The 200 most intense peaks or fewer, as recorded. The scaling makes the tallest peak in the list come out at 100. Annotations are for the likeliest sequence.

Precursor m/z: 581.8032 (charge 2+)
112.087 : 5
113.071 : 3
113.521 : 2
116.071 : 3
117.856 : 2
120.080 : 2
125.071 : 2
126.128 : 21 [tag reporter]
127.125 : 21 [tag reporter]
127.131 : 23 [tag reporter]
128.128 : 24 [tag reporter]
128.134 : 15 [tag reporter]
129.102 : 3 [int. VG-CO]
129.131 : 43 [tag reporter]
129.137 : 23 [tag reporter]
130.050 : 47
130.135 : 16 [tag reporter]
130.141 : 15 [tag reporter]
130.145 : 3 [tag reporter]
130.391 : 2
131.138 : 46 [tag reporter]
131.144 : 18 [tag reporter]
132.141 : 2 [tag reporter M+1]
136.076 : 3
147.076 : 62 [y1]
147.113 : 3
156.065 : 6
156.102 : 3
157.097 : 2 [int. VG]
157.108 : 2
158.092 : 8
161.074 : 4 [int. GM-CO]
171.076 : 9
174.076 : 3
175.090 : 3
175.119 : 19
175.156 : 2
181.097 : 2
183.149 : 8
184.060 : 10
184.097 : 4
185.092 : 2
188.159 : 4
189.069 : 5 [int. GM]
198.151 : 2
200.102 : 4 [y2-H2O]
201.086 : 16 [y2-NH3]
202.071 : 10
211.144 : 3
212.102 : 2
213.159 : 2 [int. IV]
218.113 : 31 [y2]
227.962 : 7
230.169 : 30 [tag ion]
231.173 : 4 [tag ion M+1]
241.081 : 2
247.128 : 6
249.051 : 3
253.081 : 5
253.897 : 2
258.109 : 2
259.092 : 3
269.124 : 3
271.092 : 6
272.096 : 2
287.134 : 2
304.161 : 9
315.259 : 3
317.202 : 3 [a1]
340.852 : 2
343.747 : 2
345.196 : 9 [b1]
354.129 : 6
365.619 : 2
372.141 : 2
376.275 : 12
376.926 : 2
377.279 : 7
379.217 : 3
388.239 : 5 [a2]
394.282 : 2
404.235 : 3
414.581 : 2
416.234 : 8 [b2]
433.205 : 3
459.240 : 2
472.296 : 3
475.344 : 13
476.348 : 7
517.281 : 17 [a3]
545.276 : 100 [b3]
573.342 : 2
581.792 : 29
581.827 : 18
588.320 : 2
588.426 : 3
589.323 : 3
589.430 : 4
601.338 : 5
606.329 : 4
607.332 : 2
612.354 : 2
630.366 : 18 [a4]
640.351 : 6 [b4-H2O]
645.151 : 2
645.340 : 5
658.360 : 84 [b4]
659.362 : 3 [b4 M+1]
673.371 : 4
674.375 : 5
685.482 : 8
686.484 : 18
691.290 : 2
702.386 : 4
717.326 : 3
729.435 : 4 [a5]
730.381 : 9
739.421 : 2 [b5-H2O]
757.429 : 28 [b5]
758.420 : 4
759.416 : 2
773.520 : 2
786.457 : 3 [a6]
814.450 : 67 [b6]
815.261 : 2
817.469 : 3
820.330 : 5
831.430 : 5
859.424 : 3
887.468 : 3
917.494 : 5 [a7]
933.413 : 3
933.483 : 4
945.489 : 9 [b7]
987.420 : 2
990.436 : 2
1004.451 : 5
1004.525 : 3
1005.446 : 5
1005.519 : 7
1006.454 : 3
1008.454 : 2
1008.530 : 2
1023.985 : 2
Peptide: [+229.1629]-DAEIVGMAQ, 99%
Monoisotopic mass: 1161.5903 Da | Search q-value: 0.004 | Measured neutral mass: 1161.592 Da

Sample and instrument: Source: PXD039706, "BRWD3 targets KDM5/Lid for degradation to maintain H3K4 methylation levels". Species sampled: Drosophila melanogaster. Sample details: material: embryos; time: 18-24 h after egg laying; extract: anti-HA immunoprecipitation; mixed conditions: BRWD3-HA IP and Oregon-R control IP, 3 replicates each. Digestion enzyme: trypsin. Instrument: Orbitrap Fusion, HCD.